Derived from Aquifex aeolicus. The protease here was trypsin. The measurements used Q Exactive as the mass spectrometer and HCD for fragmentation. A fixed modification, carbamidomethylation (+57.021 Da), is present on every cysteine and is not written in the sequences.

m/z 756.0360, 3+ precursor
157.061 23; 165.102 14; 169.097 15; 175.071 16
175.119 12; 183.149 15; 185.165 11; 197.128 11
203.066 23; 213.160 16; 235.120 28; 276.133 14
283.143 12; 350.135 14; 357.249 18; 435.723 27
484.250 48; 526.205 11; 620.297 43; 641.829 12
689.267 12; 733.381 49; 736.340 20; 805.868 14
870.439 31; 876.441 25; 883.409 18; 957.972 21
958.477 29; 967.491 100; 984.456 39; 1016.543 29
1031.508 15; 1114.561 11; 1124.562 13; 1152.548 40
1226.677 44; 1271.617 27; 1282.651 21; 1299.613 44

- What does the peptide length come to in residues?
  19 residues long.

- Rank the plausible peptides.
  DRPYFGFTPAFPHLAMGWR
How sure: very high

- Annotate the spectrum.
  175.119: y1 | 620.297: y5 | 733.381: y6 | 870.439: y7 | 435.723: y7++ | 967.491: y8 | 484.250: y8++ | 1114.561: y9 | 1282.651: y11 | 641.829: y11++ | 736.340: b6 | 883.409: b7 | 984.456: b8 | 1152.548: b10 | 1299.613: b11 | 1271.617: a11 | 169.097: internal PA | 235.120: internal PH

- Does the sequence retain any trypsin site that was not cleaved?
  Count: 0.

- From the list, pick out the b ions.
  b6, b7, b8, b10 and b11.